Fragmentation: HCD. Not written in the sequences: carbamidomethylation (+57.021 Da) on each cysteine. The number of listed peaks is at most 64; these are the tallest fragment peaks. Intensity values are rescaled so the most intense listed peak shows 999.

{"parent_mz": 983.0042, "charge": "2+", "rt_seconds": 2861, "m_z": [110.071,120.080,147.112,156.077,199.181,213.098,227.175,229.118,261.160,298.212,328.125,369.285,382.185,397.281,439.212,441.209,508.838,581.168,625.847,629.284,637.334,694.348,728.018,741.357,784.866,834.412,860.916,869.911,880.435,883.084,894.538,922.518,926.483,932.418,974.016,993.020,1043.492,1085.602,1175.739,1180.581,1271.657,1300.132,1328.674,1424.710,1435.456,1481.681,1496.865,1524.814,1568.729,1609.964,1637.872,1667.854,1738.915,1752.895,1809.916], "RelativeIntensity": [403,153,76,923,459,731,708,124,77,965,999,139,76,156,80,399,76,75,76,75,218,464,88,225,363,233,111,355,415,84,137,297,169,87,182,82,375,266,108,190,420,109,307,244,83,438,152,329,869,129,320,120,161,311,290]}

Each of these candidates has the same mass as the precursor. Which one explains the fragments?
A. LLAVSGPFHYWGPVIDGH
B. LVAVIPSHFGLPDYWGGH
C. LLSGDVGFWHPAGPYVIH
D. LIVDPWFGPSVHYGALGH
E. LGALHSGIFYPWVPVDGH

The peptide is LLAVSGPFHYWGPVIDGH (A).

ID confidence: 99%
Matched peaks: 328.125 = y3 | 298.212 = b3 | 156.077 = y1 | 1568.729 = y14 | 213.098 = y2 | 227.175 = b2 | 694.348 = y7 | 199.181 = a2 | 1481.681 = y13 | 1271.657 = b11 | 880.435 = y8 | 110.071 = imm H | 441.209 = y4 | 1043.492 = y9 | 784.866 = y14 2+ | 869.911 = y16 2+ | 1524.814 = b14 | 1637.872 = b15 | 1752.895 = b16 | 1328.674 = b12 | 922.518 = b9 | 1809.916 = b17 | 834.412 = y15 2+ | 741.357 = y13 2+ | 637.334 = y6 | 974.016 = precursor-H2O 2+ | 397.281 = b4 | 120.080 = imm F | 369.285 = a4 | 229.118 = ID internal | 860.916 = y16-H2O 2+ | 439.212 = GPFH internal | 382.185 = PFH internal